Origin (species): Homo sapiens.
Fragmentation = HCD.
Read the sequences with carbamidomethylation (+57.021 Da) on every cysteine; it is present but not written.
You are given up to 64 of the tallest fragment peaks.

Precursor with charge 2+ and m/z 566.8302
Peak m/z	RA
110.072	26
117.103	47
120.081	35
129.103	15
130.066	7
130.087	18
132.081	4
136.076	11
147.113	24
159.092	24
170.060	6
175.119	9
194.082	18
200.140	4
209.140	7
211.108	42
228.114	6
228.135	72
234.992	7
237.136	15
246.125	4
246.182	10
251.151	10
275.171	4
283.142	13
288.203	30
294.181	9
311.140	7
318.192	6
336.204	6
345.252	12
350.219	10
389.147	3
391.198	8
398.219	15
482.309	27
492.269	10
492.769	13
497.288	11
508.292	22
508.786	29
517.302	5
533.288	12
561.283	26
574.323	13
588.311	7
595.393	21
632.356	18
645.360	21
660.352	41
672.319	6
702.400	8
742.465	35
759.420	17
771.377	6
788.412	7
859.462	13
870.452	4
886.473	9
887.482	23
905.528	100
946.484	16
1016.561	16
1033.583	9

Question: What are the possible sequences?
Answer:
- VQYFLHVVK	99%

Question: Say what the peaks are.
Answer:
110.072	Imm-H
120.081	Imm-F
129.103	y1-H2O
130.087	y1-NH3
136.076	Imm-Y
147.113	y1
200.140	a2
209.140	HV-CO internal
211.108	b2-NH3
228.135	b2
237.136	HV internal
246.182	y2
251.151	LH internal
283.142	YF-CO internal
311.140	YF internal
336.204	HVV internal
345.252	y3
350.219	LHV internal
391.198	b3
398.219	FLH internal
482.309	y4
497.288	FLHV internal
508.786	y8-NH3++
517.302	y8++
561.283	YFLH internal
595.393	y5
742.465	y6
771.377	b6-NH3
788.412	b6
870.452	b7-NH3
887.482	b7
905.528	y7
1016.561	y8-NH3
1033.583	y8

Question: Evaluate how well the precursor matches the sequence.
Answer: The m/z should be 566.8293 in theory, so the error is +1.6 ppm.

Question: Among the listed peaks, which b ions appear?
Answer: b2, b3, b6 and b7.

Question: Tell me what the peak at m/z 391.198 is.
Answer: m/z: 391.198 | Ion: b3 | Description: the first 3 residues (VQY), charge 1+